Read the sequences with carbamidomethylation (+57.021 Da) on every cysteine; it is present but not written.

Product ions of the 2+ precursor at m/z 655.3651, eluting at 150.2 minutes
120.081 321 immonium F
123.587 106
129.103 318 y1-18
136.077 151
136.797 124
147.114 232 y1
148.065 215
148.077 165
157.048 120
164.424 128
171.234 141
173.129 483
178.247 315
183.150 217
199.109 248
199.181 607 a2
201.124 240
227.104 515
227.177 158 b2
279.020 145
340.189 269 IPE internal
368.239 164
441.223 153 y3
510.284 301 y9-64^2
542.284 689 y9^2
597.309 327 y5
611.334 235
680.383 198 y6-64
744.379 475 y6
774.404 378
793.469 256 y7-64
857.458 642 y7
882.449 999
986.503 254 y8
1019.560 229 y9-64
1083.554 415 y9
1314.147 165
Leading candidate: LIPELFGVFM(ox)K
Posterior probability: 0.99
Other contenders: none
PTMs: oxidation on M10
Precursor error: +0.4 ppm
Cleavages seen: 7 of 10
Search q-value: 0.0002
Source protein: Long chain fatty acid elongase 2 (elo-2, Q9XVQ9)
Residues: 84-94
Residues whose order the peaks leave open: G7-V8, F9-M10

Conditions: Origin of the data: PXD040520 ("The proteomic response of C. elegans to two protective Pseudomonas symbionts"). The sample was sourced from Caenorhabditis elegans. The sample: material: whole body; genotype: wild type; treatment: Pseudomonas lurida MYb11; time: 12 h post L4 (young adult); medium: peptone-free medium plates. Proteolysis was carried out with trypsin. Spectra were acquired by HCD fragmentation; the instrument was Orbitrap Fusion Lumos.